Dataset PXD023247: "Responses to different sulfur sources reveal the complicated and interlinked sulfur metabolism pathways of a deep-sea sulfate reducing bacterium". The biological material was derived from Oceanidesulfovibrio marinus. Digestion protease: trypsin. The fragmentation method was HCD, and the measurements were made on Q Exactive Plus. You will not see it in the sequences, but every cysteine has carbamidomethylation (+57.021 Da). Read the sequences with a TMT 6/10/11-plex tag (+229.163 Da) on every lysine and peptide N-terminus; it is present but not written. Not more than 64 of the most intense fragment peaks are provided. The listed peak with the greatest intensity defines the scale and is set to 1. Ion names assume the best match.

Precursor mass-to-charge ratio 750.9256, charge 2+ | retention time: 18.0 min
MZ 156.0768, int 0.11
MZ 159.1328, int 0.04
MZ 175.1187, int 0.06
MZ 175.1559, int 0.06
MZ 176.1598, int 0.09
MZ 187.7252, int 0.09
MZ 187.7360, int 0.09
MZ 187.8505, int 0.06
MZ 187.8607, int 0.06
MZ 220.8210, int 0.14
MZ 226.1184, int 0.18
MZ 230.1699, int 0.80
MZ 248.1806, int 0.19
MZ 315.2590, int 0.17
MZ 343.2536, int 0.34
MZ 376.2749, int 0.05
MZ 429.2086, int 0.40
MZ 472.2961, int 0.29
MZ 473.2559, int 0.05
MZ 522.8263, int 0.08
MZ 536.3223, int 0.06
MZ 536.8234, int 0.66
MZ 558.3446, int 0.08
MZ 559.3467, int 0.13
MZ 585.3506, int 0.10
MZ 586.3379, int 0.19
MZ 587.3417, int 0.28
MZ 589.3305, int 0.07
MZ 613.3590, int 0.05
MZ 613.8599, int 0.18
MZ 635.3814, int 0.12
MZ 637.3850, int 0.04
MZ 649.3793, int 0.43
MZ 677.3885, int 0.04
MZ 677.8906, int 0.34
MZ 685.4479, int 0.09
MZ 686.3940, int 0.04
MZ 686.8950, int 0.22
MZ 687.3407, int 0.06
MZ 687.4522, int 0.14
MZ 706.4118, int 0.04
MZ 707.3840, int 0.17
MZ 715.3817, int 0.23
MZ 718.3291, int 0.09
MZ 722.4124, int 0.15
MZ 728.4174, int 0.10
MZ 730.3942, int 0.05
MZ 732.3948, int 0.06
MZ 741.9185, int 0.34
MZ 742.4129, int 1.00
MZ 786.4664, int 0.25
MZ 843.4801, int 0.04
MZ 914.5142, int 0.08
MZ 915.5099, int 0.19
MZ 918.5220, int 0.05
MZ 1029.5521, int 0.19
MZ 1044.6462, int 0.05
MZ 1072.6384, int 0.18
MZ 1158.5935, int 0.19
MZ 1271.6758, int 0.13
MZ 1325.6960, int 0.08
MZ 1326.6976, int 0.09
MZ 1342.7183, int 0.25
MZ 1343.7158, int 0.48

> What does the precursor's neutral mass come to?
1499.837 Da. Working: subtract the proton mass 1.00728 from the m/z, then multiply by 2.

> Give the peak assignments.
[(429.2086, "y4"), (786.4664, "y5"), (915.5099, "y6"), (1029.5521, "y7"), (1158.5935, "y8"), (343.2536, "b1"), (472.2961, "b2"), (586.3379, "b3"), (715.3817, "b4"), (1072.6384, "b5"), (536.8234, "b5++"), (585.3506, "b6++"), (649.3793, "b7++"), (677.8906, "b8++"), (315.2590, "a1"), (558.3446, "a3"), (1044.6462, "a5"), (741.9185, "p-H2O++"), (742.4129, "p-NH3++"), (226.1184, "int PQ"), (730.3942, "int ENEK"), (230.1699, "cleaved tag")]

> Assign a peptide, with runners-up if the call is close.
- LENEKPQGQ: 0.99